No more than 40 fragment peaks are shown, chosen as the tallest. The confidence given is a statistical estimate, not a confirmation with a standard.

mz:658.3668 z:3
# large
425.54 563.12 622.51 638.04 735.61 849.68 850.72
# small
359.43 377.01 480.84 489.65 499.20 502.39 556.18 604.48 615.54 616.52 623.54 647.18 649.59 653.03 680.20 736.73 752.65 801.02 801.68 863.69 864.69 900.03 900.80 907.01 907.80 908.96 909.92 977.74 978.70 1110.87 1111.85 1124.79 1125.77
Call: [TMTpro]-ETSLQNFPHIEVVR (confidence 0.99)
PTMs: a TMTpro tag on the N-terminus
Formula: C82[13C]7H142N22[15N]2O26
Explained intensity: 61%
Protein: DNA endonuclease RBBP8 (RBBP8, Q99708)
Neutral mass: 1972.079 Da
Order not fixed by the main ion series: E1-S3
Assigned peaks:
y6²⁺: 377.01
y7²⁺: 425.54
y8²⁺: 499.20
y4: 502.39
y9²⁺: 556.18
b7²⁺: 563.12
b3-H2O: 604.48
y5: 615.54
y5 13C: 616.52
b3: 622.51
b9²⁺: 680.20
b4: 735.61
y6: 752.65
b11²⁺: 801.02
y7: 849.68
b5: 863.69
b5 13C: 864.69
b13²⁺: 900.03
b6: 977.74
y9: 1110.87
y9 13C: 1111.85
b7: 1124.79
b7 13C: 1125.77

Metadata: Sampled organism(s): Homo sapiens. Experimental condition: strain: Ramos; material: cells. enzyme=trypsin. Peptides were fragmented with CID. Fragment m/z values are accurate only to about 0.5.